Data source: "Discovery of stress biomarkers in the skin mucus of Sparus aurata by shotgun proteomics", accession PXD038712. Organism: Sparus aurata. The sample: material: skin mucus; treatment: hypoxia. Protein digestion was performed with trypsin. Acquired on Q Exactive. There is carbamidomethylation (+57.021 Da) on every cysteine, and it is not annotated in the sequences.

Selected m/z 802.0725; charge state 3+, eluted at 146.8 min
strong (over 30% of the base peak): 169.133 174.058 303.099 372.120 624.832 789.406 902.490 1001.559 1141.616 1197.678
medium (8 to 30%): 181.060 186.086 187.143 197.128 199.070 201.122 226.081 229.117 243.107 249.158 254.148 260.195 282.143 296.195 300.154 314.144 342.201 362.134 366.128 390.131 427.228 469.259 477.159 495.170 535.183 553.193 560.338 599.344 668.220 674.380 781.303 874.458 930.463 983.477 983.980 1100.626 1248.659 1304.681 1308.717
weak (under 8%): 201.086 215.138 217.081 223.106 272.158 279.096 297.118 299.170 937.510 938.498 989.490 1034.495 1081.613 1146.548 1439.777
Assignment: (+42.01)-MESYDILANQPVVIDNGSGVIK, probability 99%
Precursor mass error: -1.5 ppm
Cleavages seen: 15 of 21
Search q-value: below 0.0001
Protein: Actin related protein 1B (ACTR1A, A0A671VR98)
Protein positions: 1-22
Precursor neutral mass: 2403.196 Da
Order not fixed by the main ion series: L7-A8, N9-Q10, G17-V20, I21-K22
Peak labels:
260.195,y2
560.338,y6
674.380,y7
789.406,y8
902.490,y9
1001.559,y10
1100.626,y11
1197.678,y12
599.344,y12^2+
1439.777,y14
174.058,b1
303.099,b2
390.131,b3
553.193,b4
668.220,b5
781.303,b6
272.158,y6-NH3^2+
1308.717,y13-NH3
372.120,b3-H2O
535.183,b4-H2O
362.134,a3
169.133,internal PV-CO
186.086,internal AN
197.128,internal PV
199.070,internal ES-H2O
201.122,internal DI-CO
217.081,internal ES
229.117,internal DI
243.107,internal NQ
279.096,internal YD
296.195,internal PVV
299.170,internal LAN
314.144,internal ANQ
342.201,internal DIL
366.128,internal SYD
427.228,internal LANQ
495.170,internal ESYD